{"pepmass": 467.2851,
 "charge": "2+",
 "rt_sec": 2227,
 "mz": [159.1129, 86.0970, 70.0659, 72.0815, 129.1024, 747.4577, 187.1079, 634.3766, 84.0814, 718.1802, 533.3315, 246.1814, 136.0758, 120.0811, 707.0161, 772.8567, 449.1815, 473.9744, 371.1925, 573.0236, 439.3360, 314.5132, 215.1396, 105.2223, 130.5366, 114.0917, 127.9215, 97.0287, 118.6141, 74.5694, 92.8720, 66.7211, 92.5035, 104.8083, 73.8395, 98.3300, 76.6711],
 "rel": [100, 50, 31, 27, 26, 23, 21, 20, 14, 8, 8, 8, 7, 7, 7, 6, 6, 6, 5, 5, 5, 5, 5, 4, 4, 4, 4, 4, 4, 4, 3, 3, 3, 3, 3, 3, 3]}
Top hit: SVLTSSLVK (firm, 98%)
Formula: C41H76N10O14
Monoisotopic mass: 932.5542 Da
Bond coverage: 4 of 8
From protein: Mucin-16 (MUC16, Q8WXI7)
Taxon: Homo sapiens
Observed mass: 932.556 Da
Order taken from the database: S1-V2, S5-L7, V8-K9
Ions assigned: 246.1814 (y(2)), 533.3315 (y(5)), 634.3766 (y(6)), 747.4577 (y(7)), 187.1079 (b(2)), 129.1024 (y(1)-H2O), 215.1396 (y(4)-NH3^2+), 159.1129 (a(2)), 72.0815 (imm. V), 84.0814 (imm. K-NH3), 86.0970 (imm. L/I)

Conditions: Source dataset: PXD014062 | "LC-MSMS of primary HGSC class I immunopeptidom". Origin (species): Homo sapiens. Experimental condition: material: ovarian tumor tissue; clinical group: high-grade serous ovarian carcinoma; extract: MHC class I immunoprecipitated peptides (W6/32). There was no protease digestion in this experiment. Acquired on Q Exactive HF.